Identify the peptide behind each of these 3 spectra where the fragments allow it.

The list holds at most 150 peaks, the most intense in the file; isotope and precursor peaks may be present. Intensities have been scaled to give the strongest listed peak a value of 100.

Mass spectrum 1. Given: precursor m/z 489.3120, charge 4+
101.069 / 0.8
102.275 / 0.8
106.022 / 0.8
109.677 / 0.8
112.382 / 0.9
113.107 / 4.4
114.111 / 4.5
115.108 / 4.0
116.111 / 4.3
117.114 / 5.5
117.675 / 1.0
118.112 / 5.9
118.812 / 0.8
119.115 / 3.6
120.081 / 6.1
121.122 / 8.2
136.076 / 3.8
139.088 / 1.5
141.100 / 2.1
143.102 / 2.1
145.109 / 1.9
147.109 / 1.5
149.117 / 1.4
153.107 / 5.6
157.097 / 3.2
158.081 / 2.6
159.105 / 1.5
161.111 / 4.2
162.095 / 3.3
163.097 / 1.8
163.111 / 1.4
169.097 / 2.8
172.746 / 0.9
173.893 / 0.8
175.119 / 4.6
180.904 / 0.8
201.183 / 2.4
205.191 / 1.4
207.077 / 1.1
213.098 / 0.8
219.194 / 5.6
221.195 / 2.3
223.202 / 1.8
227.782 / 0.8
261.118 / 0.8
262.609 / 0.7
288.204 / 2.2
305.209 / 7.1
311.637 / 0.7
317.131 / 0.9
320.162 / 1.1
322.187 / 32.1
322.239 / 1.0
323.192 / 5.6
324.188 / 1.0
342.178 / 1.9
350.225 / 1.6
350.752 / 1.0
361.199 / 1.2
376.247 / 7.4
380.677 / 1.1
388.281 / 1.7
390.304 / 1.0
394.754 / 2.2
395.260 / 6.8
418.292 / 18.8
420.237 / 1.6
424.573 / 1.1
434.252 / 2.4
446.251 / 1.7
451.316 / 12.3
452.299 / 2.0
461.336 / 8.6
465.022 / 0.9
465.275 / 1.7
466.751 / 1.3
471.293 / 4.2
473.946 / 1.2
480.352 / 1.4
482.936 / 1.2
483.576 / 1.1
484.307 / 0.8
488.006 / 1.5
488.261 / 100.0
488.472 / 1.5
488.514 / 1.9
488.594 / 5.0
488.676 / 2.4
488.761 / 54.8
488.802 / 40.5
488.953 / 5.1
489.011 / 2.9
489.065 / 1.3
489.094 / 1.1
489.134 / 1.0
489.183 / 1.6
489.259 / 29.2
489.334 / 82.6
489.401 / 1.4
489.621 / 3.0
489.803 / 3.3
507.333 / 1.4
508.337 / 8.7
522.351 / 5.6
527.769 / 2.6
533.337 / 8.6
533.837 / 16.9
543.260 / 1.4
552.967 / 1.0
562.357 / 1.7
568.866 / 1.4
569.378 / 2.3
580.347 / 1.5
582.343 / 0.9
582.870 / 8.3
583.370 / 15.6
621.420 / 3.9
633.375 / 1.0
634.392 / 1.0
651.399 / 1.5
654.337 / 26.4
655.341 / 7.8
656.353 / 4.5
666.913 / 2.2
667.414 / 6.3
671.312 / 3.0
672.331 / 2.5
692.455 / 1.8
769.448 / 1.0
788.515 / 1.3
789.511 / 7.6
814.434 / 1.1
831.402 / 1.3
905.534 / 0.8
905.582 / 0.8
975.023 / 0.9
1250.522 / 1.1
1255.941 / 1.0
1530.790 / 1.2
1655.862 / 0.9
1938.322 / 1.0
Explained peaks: 113.107 [reporter]; 114.111 [reporter]; 115.108 [reporter]; 116.111 [reporter]; 117.114 [reporter]; 118.112 [reporter]; 119.115 [reporter]; 121.122 [reporter]; 305.209 [cleaved tag]; 395.260 [y5(2+)]; 434.252 [b1]; 451.316 [y1]; 508.337 [y2]; 533.837 [b4(2+)]; 583.370 [b5(2+)]; 621.420 [y3]; 667.414 [b7(2+)]; 692.455 [y4]; 789.511 [y5]
Best match: (itraq8)-ELSK(itraq8)VPALGK(itraq8)
Confidence in the match: strong, 90%

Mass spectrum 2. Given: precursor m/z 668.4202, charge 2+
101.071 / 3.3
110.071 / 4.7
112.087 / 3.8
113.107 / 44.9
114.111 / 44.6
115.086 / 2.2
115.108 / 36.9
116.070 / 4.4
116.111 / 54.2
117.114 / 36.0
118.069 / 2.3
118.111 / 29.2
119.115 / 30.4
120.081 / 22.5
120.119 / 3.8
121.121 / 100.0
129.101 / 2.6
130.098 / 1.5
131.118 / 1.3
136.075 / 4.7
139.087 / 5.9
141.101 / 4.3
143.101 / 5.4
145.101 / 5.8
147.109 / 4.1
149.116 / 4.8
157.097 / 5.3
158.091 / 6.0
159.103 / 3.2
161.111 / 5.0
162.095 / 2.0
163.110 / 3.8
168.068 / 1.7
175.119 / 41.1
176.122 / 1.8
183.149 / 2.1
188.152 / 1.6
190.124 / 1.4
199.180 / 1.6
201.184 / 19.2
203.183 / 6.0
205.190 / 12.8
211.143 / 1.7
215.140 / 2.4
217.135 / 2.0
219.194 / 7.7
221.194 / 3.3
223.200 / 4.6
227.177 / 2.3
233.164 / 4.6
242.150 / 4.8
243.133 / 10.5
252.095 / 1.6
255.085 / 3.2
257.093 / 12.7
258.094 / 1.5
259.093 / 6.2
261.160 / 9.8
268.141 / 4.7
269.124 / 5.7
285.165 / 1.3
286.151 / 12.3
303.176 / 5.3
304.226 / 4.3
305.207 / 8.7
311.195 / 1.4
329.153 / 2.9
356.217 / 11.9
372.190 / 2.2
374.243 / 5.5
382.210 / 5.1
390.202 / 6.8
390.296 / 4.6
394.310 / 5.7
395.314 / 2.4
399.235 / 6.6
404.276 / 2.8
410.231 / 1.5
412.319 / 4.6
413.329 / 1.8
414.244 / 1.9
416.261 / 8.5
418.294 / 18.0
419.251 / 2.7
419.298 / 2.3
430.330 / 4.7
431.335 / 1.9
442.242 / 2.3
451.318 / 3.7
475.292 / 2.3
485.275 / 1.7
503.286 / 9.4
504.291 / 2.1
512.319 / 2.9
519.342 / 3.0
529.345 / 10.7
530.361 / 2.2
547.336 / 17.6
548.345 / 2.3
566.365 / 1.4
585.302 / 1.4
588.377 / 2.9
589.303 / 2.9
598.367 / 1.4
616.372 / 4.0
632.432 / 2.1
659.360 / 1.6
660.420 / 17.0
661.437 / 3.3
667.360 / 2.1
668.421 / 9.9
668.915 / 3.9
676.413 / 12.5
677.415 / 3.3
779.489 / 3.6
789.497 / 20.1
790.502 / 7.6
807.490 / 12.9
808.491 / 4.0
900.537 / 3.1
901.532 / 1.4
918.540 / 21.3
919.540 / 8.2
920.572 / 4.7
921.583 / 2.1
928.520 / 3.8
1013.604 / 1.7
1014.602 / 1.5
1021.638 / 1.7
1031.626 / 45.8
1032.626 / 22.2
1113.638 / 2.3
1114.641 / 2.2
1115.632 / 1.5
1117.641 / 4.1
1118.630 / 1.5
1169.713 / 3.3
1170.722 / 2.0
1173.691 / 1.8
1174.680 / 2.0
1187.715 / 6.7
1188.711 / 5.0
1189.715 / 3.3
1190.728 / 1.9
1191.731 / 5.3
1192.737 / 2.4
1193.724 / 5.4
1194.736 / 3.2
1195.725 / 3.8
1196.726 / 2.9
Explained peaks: none
Best match: no confident match

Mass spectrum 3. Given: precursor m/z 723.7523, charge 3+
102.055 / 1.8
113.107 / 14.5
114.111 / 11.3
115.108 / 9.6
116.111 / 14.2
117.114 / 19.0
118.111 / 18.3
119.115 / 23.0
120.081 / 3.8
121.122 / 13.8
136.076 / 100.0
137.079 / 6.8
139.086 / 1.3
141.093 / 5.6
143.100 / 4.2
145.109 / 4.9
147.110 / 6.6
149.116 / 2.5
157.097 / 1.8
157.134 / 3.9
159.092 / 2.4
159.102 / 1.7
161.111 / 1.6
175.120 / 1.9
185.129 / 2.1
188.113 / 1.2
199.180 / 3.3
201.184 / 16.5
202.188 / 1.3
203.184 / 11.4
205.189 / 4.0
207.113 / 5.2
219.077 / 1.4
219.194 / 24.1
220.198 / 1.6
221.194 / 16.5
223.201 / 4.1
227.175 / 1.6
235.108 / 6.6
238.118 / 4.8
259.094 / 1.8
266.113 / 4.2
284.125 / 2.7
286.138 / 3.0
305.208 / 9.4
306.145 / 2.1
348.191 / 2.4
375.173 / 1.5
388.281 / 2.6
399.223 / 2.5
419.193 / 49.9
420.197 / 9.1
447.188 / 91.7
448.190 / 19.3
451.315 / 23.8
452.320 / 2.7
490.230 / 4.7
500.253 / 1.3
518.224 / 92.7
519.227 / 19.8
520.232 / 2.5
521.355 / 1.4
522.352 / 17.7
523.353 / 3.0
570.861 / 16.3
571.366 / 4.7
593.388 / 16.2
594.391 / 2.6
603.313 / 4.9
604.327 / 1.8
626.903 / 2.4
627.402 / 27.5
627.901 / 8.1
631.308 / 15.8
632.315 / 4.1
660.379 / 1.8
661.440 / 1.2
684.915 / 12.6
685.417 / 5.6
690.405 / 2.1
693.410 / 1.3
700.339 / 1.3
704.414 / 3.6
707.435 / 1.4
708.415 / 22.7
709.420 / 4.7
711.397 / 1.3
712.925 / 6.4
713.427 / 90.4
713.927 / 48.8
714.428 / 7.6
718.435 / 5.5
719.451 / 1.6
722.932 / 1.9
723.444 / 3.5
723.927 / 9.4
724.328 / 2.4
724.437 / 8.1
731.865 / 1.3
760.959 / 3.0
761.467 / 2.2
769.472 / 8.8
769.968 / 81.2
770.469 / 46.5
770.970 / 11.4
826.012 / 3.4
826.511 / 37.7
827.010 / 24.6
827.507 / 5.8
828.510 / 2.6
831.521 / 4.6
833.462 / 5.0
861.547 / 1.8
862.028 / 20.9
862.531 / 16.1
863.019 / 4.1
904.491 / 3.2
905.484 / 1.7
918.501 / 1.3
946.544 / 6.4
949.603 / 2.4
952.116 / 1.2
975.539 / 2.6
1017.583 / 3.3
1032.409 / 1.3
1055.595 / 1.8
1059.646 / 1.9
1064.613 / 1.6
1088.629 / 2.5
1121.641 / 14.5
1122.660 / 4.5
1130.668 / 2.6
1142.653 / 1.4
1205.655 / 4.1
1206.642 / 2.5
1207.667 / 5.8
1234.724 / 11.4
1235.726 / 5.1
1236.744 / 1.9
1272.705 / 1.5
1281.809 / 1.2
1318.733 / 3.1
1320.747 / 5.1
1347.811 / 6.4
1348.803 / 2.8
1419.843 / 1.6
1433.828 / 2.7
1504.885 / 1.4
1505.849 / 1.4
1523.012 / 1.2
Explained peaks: none
Best match: no reliable match

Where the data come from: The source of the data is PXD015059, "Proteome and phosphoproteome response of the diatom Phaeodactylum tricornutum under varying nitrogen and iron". Organism of origin: Phaeodactylum tricornutum. Proteins were subjected to digestion with trypsin. Acquisition was done on LTQ Orbitrap Velos.